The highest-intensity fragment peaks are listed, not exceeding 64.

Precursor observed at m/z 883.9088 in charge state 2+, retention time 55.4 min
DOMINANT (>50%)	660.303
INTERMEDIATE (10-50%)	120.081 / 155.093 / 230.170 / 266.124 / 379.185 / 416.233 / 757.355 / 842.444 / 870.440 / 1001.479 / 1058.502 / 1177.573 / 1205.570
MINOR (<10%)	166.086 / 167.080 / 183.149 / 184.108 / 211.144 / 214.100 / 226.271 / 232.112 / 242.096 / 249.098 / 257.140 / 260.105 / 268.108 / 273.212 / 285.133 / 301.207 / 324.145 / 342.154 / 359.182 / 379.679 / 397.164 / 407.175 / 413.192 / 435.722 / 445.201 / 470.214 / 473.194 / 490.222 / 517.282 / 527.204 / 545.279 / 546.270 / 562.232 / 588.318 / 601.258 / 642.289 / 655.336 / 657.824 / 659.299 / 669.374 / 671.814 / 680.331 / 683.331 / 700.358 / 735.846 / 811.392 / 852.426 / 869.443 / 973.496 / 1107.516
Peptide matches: {"(tmt)-ADEDPIMGFHQMF": "very high"}
Chemical formula: C76[13C]4H116N17[15N]O23S2
Precursor error: +1.3 ppm
Cleavages seen: 12 of 12
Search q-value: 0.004
Precursor neutral mass: 1765.803 Da
Peptide ends: one end was not made by the enzyme
Stretches of unproven order: none
Peak annotations: {"120.08": "immonium F", "166.09": "y1", "183.15": "int PI-CO", "211.14": "int PI", "230.17": "tag ion", "232.11": "int QM-CO", "257.14": "int FH-CO", "260.11": "int QM", "266.12": "int HQ", "273.21": "a1", "285.13": "int FH", "301.21": "b1", "342.15": "int GFH", "397.16": "int HQM", "407.18": "y3-H2O", "413.19": "int FHQ", "416.23": "b2", "470.21": "int GFHQ", "473.19": "int MGFH", "517.28": "a3", "545.28": "b3", "546.27": "int PIMGF", "642.29": "b4-H2O", "660.30": "b4", "671.81": "b10++", "683.33": "int PIMGFH", "735.85": "b11++", "757.36": "b5", "842.44": "a6", "852.43": "b6-H2O", "870.44": "b6", "1001.48": "b7", "1058.50": "b8", "1107.52": "y9", "1177.57": "a9", "1205.57": "b9"}

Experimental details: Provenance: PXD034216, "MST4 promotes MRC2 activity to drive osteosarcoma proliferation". The sample under study is from Homo sapiens. Conditions of this sample: strain: SaOS-2; material: osteosarcoma cells; tmt mix: MST4 overexpression and empty vector control, three replicates each. The digest was prepared with trypsin. Recorded with HCD fragmentation (instrument: Orbitrap Fusion).